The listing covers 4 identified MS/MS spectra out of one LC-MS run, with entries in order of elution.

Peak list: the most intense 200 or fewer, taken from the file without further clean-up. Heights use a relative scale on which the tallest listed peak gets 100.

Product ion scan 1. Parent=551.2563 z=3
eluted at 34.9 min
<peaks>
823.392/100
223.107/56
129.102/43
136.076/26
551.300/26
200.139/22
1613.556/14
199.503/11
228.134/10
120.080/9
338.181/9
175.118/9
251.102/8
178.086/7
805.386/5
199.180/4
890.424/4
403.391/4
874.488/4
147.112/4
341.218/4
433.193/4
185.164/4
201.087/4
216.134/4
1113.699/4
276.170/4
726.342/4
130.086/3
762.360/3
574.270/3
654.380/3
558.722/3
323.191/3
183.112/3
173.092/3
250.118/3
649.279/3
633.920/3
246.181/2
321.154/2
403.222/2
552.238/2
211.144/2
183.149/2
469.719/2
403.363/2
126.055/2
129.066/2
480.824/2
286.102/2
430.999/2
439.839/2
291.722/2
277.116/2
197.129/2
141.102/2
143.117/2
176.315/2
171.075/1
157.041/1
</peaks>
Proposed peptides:
  SYESSFKPTSAEYR (highly likely)
Assignments: 175.118 y(1), 338.181 y(2), 726.342 y(6), 823.392 y(7), 251.102 b(2), 321.154 y(2)-17, 805.386 y(7)-18, 649.279 b(12)-17^2+, 223.107 a(2), 173.092 internal-AE-28, 201.087 internal-AE, 276.170 internal-FK, 120.080 imm(F), 136.076 imm(Y)

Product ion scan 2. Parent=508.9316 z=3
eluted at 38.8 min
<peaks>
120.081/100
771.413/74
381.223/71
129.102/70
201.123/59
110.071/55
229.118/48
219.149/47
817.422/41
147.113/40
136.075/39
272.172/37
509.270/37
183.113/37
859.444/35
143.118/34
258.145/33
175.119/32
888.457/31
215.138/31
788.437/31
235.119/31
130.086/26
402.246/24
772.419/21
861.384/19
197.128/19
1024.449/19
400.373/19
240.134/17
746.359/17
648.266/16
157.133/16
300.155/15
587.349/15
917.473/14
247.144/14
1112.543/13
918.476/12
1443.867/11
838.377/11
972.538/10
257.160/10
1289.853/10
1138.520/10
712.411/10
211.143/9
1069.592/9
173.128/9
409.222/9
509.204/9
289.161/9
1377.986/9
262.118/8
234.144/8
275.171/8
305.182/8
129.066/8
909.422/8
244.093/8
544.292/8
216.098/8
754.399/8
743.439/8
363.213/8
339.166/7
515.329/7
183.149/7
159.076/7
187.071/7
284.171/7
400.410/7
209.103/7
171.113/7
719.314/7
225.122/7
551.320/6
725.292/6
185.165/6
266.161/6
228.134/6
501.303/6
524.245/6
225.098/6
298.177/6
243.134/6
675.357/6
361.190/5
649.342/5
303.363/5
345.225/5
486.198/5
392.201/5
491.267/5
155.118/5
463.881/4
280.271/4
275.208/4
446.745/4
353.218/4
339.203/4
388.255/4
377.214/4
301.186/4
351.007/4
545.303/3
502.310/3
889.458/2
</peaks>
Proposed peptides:
  LDALSHAHEYLQK (almost certain)
Assignments: 147.113 y(1), 275.171 y(2), 388.255 y(3), 551.320 y(4), 817.422 y(6), 888.457 y(7), 1112.543 y(9), 229.118 b(2), 300.155 b(3), 129.102 y(1)-18, 130.086 y(1)-17, 257.160 y(2)-18, 258.145 y(2)-17, 201.123 a(2), 409.222 internal-ALSH, 110.071 imm(H), 136.075 imm(Y), 889.458 y(7) iso1

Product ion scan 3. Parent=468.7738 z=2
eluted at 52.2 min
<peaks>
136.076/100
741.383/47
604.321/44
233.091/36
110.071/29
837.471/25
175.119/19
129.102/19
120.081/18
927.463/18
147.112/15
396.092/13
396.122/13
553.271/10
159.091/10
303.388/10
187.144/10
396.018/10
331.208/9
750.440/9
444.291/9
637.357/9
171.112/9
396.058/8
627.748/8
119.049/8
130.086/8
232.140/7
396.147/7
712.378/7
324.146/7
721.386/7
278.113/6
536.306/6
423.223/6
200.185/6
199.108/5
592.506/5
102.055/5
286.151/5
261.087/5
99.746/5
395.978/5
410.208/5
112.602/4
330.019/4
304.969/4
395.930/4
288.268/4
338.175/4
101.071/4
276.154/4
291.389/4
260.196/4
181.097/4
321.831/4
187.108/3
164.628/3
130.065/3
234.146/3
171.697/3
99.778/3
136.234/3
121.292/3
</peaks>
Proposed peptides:
  VSITLFEK (highly likely)
Assignments: 147.112 y(1), 276.154 y(2), 423.223 y(3), 536.306 y(4), 637.357 y(5), 750.440 y(6), 837.471 y(7), 187.108 b(2), 129.102 y(1)-18, 130.086 y(1)-17, 102.055 imm(E), 120.081 imm(F)
Further peaks fit a co-eluting peptide: YNPTWHC[Carbamidomethyl]IVGR/3 at m/z 468.23, with 175.119 y(1), 232.140 y(2), 278.113 b(2), 331.208 y(3), 444.291 y(4), 604.321 y(5), 741.383 y(6), 927.463 y(7)

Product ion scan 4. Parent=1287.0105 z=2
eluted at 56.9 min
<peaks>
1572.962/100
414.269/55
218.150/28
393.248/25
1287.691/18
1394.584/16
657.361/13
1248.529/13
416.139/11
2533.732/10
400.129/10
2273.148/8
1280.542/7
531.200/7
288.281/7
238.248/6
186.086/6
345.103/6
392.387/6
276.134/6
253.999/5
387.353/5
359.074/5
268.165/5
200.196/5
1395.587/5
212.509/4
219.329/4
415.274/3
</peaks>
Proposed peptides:
  DDNAEFQC[Carbamidomethyl]QAFMNDDDNEPVAK (highly likely)
Assignments: 218.150 y(2), 414.269 y(4), 657.361 y(6), 1394.584 y(12), 345.103 b(3), 416.139 b(4), 268.165 internal-PVA, 415.274 y(4) iso1, 1395.587 y(12) iso1

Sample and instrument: Sampled organism(s): Schistosoma mansoni. Sample conditions: material: esophageal fragment of adult worm; time: adult, 45 days after mouse infection. Digestion protease: trypsin. Data acquired on Q Exactive HF.